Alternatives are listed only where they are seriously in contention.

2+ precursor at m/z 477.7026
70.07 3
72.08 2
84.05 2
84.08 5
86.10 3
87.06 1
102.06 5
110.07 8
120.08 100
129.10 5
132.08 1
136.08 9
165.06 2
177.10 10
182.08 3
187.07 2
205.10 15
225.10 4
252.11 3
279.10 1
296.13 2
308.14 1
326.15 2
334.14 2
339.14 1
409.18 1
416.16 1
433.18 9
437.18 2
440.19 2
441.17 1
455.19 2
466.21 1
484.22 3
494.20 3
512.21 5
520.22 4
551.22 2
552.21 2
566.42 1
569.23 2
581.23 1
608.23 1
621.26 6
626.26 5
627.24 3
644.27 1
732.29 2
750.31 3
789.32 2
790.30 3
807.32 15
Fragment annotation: imm E-H2O at 84.05; imm N at 87.06; imm E at 102.06; imm H at 110.07; imm F at 120.08; imm Y at 136.08; a2 at 177.10; y1 at 182.08; internal-GE at 187.07; b2 at 205.10; internal-SH at 225.10; internal-HN at 252.11; y2-NH3 at 279.10; y2 at 296.13; internal-TSH-H2O at 308.14; internal-TSH at 326.15; b3 at 334.14; internal-SHN at 339.14; y3-NH3 at 416.16; y3 at 433.18; internal-TSHN at 440.19; internal-ETSH at 455.19; y4 at 520.22; y5 at 621.26; y6-H2O at 732.29; y6 at 750.31; y7-H2O at 789.32; y7-NH3 at 790.30; y7 at 807.32
Best hit: FGETSHNY (99%)
PTMs: none; Monoisotopic mass: 953.3879 Da; Matched intensity: 81%; Backbone bonds with an ion: 7 of 7; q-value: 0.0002; Precursor neutral mass: 953.391 Da; Order taken from the database: none

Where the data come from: The analysed material came from Homo sapiens. Recorded for this sample: extract: MHC class I immunoprecipitated peptides. The experiment did not involve protease digestion of the sample. Measured on orbitrap.